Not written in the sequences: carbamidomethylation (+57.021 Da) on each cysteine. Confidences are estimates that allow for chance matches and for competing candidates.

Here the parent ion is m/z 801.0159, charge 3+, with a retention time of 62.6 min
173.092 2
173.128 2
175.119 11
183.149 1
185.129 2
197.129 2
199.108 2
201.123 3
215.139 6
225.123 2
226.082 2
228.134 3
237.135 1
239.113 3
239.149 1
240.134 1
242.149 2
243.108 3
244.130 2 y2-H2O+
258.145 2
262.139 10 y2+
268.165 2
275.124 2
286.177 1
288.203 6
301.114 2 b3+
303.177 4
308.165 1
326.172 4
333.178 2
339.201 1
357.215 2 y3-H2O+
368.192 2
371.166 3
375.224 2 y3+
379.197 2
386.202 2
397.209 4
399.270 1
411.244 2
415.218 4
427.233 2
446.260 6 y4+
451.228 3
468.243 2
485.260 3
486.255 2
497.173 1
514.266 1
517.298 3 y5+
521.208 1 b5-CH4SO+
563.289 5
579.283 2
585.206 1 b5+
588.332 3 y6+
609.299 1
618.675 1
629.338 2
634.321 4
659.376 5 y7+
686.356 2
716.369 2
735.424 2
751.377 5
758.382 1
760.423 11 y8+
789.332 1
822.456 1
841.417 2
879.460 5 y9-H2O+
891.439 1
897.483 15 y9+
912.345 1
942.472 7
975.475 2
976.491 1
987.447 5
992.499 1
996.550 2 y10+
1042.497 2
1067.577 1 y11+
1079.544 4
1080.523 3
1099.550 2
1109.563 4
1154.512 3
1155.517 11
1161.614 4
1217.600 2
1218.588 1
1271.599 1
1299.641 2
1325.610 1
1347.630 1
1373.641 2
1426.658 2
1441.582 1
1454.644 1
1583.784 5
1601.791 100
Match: NADM(+15.99)HEDM(+15.99)QETAVHTAAAALDK, 99%
Modified residues: oxidation on M4 and oxidation on M8
Molecular formula: C96H153N29O39S2
Explained intensity: 19%
Protein: Probable dynein light chain (Q94748)
Location: 10-31
Protein's organism: Schistosoma mansoni

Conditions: The specimen is from Schistosoma mansoni. The sample: material: male head; time: adult, 45 days after mouse infection; sex: male. Digestion: trypsin.